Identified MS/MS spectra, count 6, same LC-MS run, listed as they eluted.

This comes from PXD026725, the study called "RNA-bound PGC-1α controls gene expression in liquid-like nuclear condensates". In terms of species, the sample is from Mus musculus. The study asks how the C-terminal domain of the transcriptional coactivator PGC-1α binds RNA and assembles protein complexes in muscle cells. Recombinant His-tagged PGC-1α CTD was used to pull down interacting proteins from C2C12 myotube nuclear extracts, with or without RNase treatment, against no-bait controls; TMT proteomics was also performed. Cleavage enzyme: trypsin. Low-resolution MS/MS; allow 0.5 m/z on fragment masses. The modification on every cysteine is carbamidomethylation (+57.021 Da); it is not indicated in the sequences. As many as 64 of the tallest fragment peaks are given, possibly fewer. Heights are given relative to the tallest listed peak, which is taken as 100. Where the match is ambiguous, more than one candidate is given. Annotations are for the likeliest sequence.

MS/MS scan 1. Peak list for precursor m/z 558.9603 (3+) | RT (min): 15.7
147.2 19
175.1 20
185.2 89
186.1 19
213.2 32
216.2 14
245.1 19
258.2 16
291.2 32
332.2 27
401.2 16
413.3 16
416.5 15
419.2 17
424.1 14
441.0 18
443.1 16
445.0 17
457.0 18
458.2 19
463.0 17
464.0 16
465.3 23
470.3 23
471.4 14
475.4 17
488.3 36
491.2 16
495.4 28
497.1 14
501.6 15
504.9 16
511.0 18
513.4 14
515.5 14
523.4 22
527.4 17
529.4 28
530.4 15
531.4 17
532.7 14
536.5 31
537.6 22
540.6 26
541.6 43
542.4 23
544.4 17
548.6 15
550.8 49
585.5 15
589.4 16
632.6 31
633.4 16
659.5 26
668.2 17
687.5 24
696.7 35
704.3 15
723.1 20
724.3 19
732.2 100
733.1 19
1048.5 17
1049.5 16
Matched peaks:
m/z 147.2: y1 +K
m/z 291.2: y3 +SG
m/z 419.2: y4 +K
m/z 1048.5: y9
m/z 632.6: y11++ +SK
m/z 668.2: y12++ +A
m/z 696.7: y13++ +G
m/z 732.2: y14++ +A
m/z 488.3: y14+++
m/z 213.2: b2 +VI
m/z 185.2: a2
Best candidate: VIAGASKNQEEEKSGK (99%)
Mods: none | Chemical formula: C69H119N21O27 | Calculated monoisotopic mass: 1673.8584 Da | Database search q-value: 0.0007

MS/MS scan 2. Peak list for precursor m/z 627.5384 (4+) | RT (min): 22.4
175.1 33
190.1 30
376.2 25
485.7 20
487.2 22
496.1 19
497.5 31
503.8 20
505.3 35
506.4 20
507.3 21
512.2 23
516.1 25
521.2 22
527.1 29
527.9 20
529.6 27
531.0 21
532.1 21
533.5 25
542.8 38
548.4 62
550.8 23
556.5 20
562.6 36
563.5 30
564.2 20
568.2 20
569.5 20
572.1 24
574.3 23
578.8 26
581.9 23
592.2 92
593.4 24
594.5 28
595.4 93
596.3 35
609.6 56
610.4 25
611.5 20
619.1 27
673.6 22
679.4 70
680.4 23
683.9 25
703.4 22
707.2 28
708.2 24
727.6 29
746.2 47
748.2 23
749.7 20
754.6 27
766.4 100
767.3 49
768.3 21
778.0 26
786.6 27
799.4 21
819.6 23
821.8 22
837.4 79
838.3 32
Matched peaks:
m/z 175.1: y1 +R
m/z 376.2: y3 +SN
m/z 505.3: y4 +E
m/z 592.2: y5 +S
m/z 679.4: y6 +S
m/z 766.4: y7 +S
m/z 837.4: y8 +A
m/z 497.5: y10++ +GV
m/z 569.5: y12++ +SG
m/z 190.1: b1 +(+42.01)-M(+15.99)
m/z 485.7: b7++
m/z 542.8: b9++ +GG
m/z 786.6: b15++
m/z 574.3: y5-H2O
m/z 680.4: y6 isotope
m/z 767.3: y7 isotope
m/z 838.3: y8 isotope
Best candidate: (+42.01)-M(+15.99)DFQHRPGGKTGSGGVASSSESNR (98%)
Mods: acetylation on the N-terminus and oxidation on M1 | Chemical formula: C100H159N35O39S | Calculated monoisotopic mass: 2506.1255 Da | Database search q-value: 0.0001

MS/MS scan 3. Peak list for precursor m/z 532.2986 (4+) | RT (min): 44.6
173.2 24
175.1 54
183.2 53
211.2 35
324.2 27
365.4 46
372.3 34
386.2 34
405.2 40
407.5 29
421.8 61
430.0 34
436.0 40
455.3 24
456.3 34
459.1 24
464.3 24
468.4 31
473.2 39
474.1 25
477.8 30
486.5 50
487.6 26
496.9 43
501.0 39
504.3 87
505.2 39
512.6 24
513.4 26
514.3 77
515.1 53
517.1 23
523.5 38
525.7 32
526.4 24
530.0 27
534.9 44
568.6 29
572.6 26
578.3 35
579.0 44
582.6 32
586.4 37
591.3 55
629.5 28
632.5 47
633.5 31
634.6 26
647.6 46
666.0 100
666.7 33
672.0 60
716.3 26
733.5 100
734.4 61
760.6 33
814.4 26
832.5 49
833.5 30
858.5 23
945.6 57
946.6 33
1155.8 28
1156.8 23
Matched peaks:
m/z 175.1: y1 +R
m/z 405.2: y3 +TE
m/z 504.3: y4 +V
m/z 632.5: y5 +K
m/z 832.5: y7 +VT
m/z 945.6: y8 +I
m/z 530.0: y9++ +I
m/z 1155.8: y10 +P
m/z 578.3: y10++
m/z 386.2: y10+++
m/z 672.0: y18+++
m/z 586.4: b6
m/z 436.0: b8++ +FH
m/z 486.5: b9++ +T
m/z 534.9: b10++ +P
m/z 591.3: b11++ +I
m/z 183.2: b2-H2O
m/z 173.2: a2
m/z 716.3: b7-NH3 or y6-NH3
m/z 733.5: y6 or b7
m/z 505.2: y4 isotope
m/z 833.5: y7 isotope
m/z 946.6: y8 isotope
m/z 1156.8: y10 isotope
Best candidate: ISGGRDFHTPIIVTKVTER (99%)
Mods: none | Chemical formula: C94H156N28O28 | Calculated monoisotopic mass: 2125.1644 Da | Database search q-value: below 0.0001

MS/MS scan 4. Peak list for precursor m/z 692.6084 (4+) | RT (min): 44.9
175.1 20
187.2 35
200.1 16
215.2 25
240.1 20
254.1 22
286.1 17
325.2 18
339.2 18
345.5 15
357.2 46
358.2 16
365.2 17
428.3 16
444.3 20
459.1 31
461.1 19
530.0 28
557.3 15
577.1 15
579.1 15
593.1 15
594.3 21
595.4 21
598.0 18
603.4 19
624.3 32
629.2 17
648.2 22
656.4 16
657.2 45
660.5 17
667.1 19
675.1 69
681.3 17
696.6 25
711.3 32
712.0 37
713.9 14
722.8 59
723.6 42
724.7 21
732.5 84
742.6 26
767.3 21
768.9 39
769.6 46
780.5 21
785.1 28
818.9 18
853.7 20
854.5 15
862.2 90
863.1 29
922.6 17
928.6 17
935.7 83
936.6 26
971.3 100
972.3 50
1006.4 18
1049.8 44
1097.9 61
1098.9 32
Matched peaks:
m/z 175.1: y1 +R
m/z 768.9: y14++
m/z 818.9: y15++ +V
m/z 862.2: y16++ +S
m/z 935.7: y17++ +F
m/z 624.3: y17+++
m/z 971.3: y18++ +A
m/z 1097.9: y21++ +PGV
m/z 732.5: y21+++
m/z 286.1: b3-H2O
m/z 428.3: b5-H2O
m/z 557.3: b6-NH3
m/z 711.3: y13++ or b8-NH3
Best candidate: ESSAAQPGVAFSVDNTIKRPNPAPGTR (99%)
Mods: none | Chemical formula: C118H191N37O40 | Calculated monoisotopic mass: 2766.4049 Da | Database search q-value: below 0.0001

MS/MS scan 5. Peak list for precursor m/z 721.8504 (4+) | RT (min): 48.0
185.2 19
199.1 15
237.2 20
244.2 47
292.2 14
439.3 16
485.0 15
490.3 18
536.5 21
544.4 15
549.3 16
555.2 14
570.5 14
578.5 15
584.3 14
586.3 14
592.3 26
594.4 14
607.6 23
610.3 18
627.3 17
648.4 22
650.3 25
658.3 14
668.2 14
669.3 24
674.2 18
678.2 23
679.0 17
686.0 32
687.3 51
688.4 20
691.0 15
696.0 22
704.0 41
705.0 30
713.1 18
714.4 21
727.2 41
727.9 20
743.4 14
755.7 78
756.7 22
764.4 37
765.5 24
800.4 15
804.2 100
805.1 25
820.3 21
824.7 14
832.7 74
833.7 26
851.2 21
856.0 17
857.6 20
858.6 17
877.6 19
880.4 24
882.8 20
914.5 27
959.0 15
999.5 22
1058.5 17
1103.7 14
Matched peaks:
m/z 592.3: y4
m/z 999.5: y8
m/z 578.5: y9++ +R
m/z 727.2: y12++ +PSL
m/z 755.7: y13++ +G
m/z 804.2: y14++ +P
m/z 536.5: y14+++
m/z 832.7: y15++ +G
m/z 586.3: b5
m/z 1058.5: b9
Best candidate: KEKEANDENYGPGPSLRPPNVACWR (99%)
Mods: only the fixed ones | Chemical formula: C124H190N38O40S | Calculated monoisotopic mass: 2883.3722 Da | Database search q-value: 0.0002

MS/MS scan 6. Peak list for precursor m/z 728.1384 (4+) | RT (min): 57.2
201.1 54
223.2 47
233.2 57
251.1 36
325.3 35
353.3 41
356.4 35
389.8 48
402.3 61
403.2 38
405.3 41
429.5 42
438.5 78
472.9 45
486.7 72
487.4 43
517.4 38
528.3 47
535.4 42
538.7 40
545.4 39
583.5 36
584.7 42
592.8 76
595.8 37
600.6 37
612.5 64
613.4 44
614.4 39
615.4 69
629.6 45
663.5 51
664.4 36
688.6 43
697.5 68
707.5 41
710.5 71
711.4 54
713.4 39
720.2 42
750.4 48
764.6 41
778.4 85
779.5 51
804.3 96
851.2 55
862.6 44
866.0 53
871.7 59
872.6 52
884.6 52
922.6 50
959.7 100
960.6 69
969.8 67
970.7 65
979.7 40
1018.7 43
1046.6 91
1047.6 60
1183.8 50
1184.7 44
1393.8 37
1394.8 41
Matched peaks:
m/z 402.3: y4
m/z 612.5: y6 +PL
m/z 862.6: y8 +SY
m/z 959.7: y9 +P
m/z 1046.6: y10 +S
m/z 1183.8: y11 +H
m/z 1393.8: y13 +PI
m/z 697.5: y13++
m/z 871.7: y16++ +AYN
m/z 969.8: y18++ +PV
m/z 251.1: b2 +YS
m/z 707.5: b6
m/z 778.4: b7 +A
m/z 389.8: b7++
m/z 438.5: b8++ +P
m/z 535.4: b10++ +PP
m/z 223.2: a2
m/z 779.5: b7 isotope
m/z 960.6: y9 isotope
m/z 1047.6: y10 isotope
m/z 1184.7: y11 isotope
m/z 1394.8: y13 isotope
Best candidate: YSSNVRAPPPVAYNPIHSPSYPLAAIK (99%)
Mods: none | Chemical formula: C135H205N35O37 | Calculated monoisotopic mass: 2908.5236 Da | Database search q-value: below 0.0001